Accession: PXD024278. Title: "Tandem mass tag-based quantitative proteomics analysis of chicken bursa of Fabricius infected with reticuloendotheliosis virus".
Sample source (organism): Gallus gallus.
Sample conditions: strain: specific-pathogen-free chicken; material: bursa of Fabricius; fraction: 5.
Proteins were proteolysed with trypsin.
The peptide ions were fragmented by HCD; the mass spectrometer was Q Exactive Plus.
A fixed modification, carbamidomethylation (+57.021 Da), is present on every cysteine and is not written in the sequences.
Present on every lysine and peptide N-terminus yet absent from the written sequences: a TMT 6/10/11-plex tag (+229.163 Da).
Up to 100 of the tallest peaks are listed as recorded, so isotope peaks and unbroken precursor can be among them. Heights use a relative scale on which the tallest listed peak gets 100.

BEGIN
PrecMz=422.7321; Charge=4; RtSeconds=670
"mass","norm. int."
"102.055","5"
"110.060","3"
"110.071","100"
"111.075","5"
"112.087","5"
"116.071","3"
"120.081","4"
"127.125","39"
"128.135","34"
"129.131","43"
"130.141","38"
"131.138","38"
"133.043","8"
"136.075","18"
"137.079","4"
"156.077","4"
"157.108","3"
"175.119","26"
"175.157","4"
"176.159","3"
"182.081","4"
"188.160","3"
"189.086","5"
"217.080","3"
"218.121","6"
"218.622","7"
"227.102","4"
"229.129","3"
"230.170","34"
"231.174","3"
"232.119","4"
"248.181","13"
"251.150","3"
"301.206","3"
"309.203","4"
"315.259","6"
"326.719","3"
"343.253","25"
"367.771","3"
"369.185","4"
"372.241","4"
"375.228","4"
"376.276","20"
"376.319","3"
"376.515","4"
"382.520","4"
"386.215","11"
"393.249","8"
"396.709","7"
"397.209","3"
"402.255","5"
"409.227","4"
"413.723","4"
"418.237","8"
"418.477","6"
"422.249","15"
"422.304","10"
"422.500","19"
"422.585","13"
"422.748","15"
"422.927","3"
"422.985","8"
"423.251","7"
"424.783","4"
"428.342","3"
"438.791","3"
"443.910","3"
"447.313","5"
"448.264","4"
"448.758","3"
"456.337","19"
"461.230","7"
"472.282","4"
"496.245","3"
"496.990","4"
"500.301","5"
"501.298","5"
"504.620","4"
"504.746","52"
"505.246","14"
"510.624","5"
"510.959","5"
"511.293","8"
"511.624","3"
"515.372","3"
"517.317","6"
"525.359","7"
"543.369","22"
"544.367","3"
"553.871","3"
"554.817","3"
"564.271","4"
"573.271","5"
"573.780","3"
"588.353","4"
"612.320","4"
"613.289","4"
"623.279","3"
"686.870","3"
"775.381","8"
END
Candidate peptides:
#1 LLSHSEYSRPNR: 0.99
Elemental formula: C70[13C]4H119N22[15N]O22
Calculated mass: 1686.9005 Da
Protein match: WD repeat-containing protein 20 (WDR20, A0A8V0YZW7)
Protein positions: 26-37
Residues the ladder does not order: Y7-R9, P10-N11
Annotated peaks: 110.071 imm H, 504.746 y8++, 129.131 reporter ion, 127.125 reporter ion, 130.141 reporter ion, 131.138 reporter ion, 230.170 intact tag, 128.135 reporter ion, 175.119 y1, 343.253 b1, 543.369 b3, 456.337 b2, 136.075 imm Y, 505.246 y8++ iso1, 386.215 y3, 775.381 y6-NH3, 525.359 b3-H2O, 396.709 y6++, 461.230 y7++, 315.259 a1, 418.477 prec-NH3++++, 112.087 imm R-NH3, 189.086 internal SE-CO, 111.075 imm H iso1, 573.271 y9++, 102.055 imm E, 382.520 y9+++, 369.185 y3-NH3, 375.228 b5-H2O++, 612.320 y5-NH3, 137.079 imm Y iso1, 564.271 y9-H2O++, 448.758 b6++, 217.080 internal SE, 515.372 a3, 544.367 b3 iso1, 428.342 a2, 397.209 y6++ iso1, 231.174 intact tag iso1, 157.108 y1-H2O